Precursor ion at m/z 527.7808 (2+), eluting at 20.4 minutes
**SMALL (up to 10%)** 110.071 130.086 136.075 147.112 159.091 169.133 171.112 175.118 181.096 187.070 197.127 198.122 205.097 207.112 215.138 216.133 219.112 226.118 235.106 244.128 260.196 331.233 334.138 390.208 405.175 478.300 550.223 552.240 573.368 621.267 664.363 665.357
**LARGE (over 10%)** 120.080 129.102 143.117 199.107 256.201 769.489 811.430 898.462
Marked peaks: 147.112 is y1 +K, 260.196 is y2 +L, 331.233 is y3 +A, 478.300 is y4 +F, 664.363 is y6 +GE, 811.430 is y7 +F, 898.462 is y8 +S, 244.128 is b2 +[+57.0215]-VS, 130.086 is y1-17, 226.118 is b2-18, 129.102 is a1, 216.133 is a2, 187.070 is internal GE, 205.097 is internal FG, 207.112 is internal SF-28, 219.112 is internal FA, 235.106 is internal SF, 334.138 is internal FGE, 405.175 is internal GEFA, 120.080 is imm. F
Leading candidate: [+57.0215]-VSFGEFALK (probable, 90%)
Mods: carbamidomethylation on the N-terminus | Calculated mass: 1053.5495 Da | Error: -2.3 ppm | Cleavages seen: 7 of 8 | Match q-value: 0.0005

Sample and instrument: The digest was prepared with trypsin. Run on Q Exactive HF, fragmented with HCD.